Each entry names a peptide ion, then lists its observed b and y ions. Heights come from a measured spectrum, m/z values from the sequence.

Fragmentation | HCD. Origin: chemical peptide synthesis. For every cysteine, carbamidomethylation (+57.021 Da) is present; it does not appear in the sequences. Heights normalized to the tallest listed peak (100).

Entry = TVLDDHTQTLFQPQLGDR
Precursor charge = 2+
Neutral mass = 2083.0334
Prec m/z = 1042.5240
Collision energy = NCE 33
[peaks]
[175.119,25%] y1
[201.123,18%] b2
[290.146,2%] y2
[314.207,1%] b3
[347.167,17%] y3
[429.234,1%] b4
[460.251,12%] y4
[544.261,6%] b5
[588.310,4%] y5
[681.320,24%] b6
[685.363,100%] y6
[770.897,17%] y13^2
[782.368,21%] b7
[813.421,27%] y7
[828.410,10%] y14^2
[885.924,6%] y15^2
[910.427,12%] b8
[942.466,17%] y16^2
[960.490,49%] y8
[992.000,2%] y17^2
[1011.474,14%] b9
[1073.574,28%] y9
[1124.558,10%] b10
[1174.621,41%] y10
[1271.627,11%] b11
[1302.680,35%] y11
[1399.685,12%] b12
[1403.728,39%] y12
[1540.787,4%] y13
[1655.814,1%] y14
[1770.841,2%] y15

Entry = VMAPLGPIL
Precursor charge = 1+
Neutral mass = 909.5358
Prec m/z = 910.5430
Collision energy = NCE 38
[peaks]
[231.116,100%] b2
[245.186,37%] y2
[302.153,38%] b3
[342.239,98%] y3
[399.206,17%] b4
[399.260,58%] y4
[512.344,8%] y5
[569.312,5%] b6
[609.397,58%] y6
[680.434,12%] y7

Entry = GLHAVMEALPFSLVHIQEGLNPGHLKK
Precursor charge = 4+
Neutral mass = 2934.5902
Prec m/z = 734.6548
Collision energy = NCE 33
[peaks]
[147.113,6%] y1
[171.113,3%] b2
[275.208,8%] y2
[305.163,1%] b6^2
[308.172,20%] b3
[340.216,6%] y6^2
[369.684,6%] b7^2
[379.209,26%] b4
[388.292,6%] y3
[397.238,2%] y7^2
[405.202,16%] b8^2
[478.277,28%] b5
[482.290,2%] y9^2
[510.271,1%] b10^2
[525.351,3%] y4
[582.372,3%] y5
[590.672,1%] y16^3
[609.318,13%] b6
[610.841,1%] y11^2
[667.383,4%] y12^2
[672.046,43%] y18^3
[679.425,33%] y6
[709.741,1%] y19^3
[735.912,19%] y13^2
[738.360,34%] b7
[776.434,3%] y21^3
[785.447,10%] y14^2
[793.468,12%] y7
[809.397,100%] b8
[841.989,6%] y15^2
[885.505,27%] y16^2
[922.482,29%] b9
[922.498,29%] b17^2
[922.502,29%] y25^3
[959.039,20%] y17^2
[963.573,7%] y9
[1007.565,82%] y18^2
[1064.107,2%] y19^2
[1092.616,8%] y10
[1220.675,10%] y11
[1333.759,8%] y12
[1470.818,9%] y13

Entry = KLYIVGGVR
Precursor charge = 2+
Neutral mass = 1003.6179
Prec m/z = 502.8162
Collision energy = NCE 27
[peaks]
[175.119,8%] y1
[242.186,23%] b2
[331.209,3%] y3
[388.230,33%] y4
[405.250,11%] b3
[487.299,41%] y5
[518.334,10%] b4
[600.383,37%] y6
[617.402,6%] b5
[763.446,100%] y7
[830.513,1%] b8
[876.530,52%] y8

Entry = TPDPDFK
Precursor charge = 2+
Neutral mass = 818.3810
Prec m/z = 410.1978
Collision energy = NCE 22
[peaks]
[147.113,10%] y1
[199.108,19%] b2
[294.181,56%] y2
[311.148,5%] y5^2
[314.135,12%] b3
[359.674,100%] y6^2
[506.261,28%] y4
[526.214,38%] b5
[621.288,25%] y5
[718.341,19%] y6

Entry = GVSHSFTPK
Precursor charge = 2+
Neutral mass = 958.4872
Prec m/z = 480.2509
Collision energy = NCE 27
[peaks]
[147.113,28%] y1
[157.097,18%] b2
[244.166,100%] y2
[345.213,16%] y3
[358.690,26%] y6^2
[381.188,9%] b4
[402.206,91%] y7^2
[468.220,8%] b5
[579.314,31%] y5
[615.289,13%] b6
[716.336,93%] b7
[803.405,53%] y7
[813.389,8%] b8

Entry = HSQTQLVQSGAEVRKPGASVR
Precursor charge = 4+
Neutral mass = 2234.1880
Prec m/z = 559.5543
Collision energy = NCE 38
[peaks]
[175.119,15%] y1
[225.098,8%] b2
[291.635,10%] b5^2
[348.177,4%] b6^2
[353.157,5%] b3
[438.581,4%] y13^3
[454.204,8%] b4
[485.301,22%] y9^2
[549.823,4%] y10^2
[582.263,51%] b5
[585.341,8%] y11^2
[586.331,16%] y6
[613.852,29%] y12^2
[657.368,87%] y13^2
[695.347,51%] b6
[714.426,7%] y7
[721.397,100%] y14^2
[770.931,23%] y15^2
[794.416,12%] b7
[827.473,6%] y16^2

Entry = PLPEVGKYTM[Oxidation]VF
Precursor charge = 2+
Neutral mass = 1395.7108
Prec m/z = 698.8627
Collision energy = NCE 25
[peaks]
[166.086,2%] y1
[211.144,25%] b2
[265.155,3%] y2
[308.197,1%] b3
[412.190,1%] y3
[431.212,1%] y7^2
[437.239,2%] b4
[480.747,1%] y8^2
[493.271,1%] b9^2
[513.238,1%] y4
[536.308,4%] b5
[545.268,1%] y9^2
[566.789,3%] b10^2
[593.329,1%] b6
[593.794,100%] y10^2
[616.323,5%] b11^2
[650.336,5%] y11^2
[676.301,1%] y5
[721.424,1%] b7
[804.396,1%] y6
[861.417,7%] y7
[884.488,1%] b8
[960.486,6%] y8
[985.535,1%] b9
[1089.529,2%] y9
[1132.571,1%] b10
[1186.581,28%] y10
[1231.639,1%] b11
[1299.665,1%] y11

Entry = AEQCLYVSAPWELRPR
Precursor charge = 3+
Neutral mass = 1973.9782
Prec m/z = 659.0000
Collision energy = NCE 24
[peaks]
[175.119,2%] y1
[201.087,21%] b2
[271.182,1%] y4^2
[272.172,1%] y2
[329.146,14%] b3
[477.269,7%] y7^2
[489.176,8%] b4
[512.788,11%] y8^2
[541.357,1%] y4
[556.304,40%] y9^2
[602.260,7%] b5
[605.838,47%] y10^2
[687.370,100%] y11^2
[743.912,52%] y12^2
[765.324,3%] b6
[823.927,81%] y13^2
[864.392,2%] b7
[887.956,54%] y14^2
[952.478,1%] y15^2